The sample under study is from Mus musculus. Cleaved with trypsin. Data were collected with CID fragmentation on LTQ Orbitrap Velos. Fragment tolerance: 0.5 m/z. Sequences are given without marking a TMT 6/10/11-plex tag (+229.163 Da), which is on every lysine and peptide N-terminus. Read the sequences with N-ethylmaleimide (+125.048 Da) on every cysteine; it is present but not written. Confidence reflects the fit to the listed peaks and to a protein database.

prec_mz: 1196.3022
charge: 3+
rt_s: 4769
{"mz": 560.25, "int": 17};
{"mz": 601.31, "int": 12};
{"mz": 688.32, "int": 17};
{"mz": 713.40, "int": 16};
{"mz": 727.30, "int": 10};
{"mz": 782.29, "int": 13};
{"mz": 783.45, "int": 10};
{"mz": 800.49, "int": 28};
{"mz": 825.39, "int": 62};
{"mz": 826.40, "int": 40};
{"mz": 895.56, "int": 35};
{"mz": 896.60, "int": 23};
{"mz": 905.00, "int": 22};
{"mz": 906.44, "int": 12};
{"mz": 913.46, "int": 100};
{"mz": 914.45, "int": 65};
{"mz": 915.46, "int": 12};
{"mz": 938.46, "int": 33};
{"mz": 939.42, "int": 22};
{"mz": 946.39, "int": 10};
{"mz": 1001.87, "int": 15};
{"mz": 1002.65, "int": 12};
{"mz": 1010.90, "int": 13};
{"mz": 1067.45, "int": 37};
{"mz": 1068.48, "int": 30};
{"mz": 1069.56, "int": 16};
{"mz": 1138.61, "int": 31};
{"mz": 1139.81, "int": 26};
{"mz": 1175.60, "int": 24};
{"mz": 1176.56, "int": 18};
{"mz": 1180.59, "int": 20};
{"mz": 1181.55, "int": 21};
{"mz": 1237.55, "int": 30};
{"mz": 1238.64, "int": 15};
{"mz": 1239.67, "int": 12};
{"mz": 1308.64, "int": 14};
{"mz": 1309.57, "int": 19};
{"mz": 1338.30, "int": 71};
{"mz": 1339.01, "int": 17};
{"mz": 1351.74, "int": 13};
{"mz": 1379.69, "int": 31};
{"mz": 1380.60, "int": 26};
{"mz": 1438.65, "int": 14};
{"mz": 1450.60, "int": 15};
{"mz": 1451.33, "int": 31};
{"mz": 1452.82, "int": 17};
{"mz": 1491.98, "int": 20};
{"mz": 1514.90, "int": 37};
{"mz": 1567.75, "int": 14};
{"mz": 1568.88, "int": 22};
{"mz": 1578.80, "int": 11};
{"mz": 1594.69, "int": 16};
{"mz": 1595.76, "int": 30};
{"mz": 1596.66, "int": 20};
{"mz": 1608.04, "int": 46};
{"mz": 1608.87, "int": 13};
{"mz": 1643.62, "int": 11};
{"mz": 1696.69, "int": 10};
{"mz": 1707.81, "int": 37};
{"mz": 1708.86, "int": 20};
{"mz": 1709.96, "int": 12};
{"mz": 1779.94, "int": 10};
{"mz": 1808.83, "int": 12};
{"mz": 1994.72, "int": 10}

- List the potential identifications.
  GQQGLSLPQVNTDQLALSQAQLEIHQGEAQR, almost certain, 99%

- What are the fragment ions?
  560.25 → y(5)+
688.32 → y(6)+
713.40 → b(5)+
800.49 → b(6)+
825.39 → y(7)+
826.40 → y(7)+ iso1
895.56 → b(7)-H2O+
896.60 → b(7)-H2O+ iso1
905.00 → b(15)++
913.46 → b(7)+
914.45 → b(7)+ iso1
938.46 → y(8)+
939.42 → y(8)+ iso1
946.39 → y(17)++
1010.90 → y(18)++
1067.45 → y(9)+
1068.48 → y(9)+ iso1
1138.61 → b(9)+
1139.81 → b(9)+ iso1
1175.60 → y(21)++
1180.59 → y(10)+
1237.55 → b(10)+
1238.64 → b(10)+ iso1
1308.64 → y(11)+
1351.74 → b(11)+
1379.69 → y(12)+
1380.60 → y(12)+ iso1
1450.60 → b(25)++
1452.82 → b(12)+
1567.75 → b(13)+
1594.69 → y(14)+
1707.81 → y(15)+
1708.86 → y(15)+ iso1
1808.83 → b(15)+

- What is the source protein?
  FYVE and coiled-coil domain-containing protein 1 (Fyco1, Q8VDC1), residues 716 to 746.

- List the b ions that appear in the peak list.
  b5, b6, b7, b9, b10, b11, b12, b13, b15 and b25.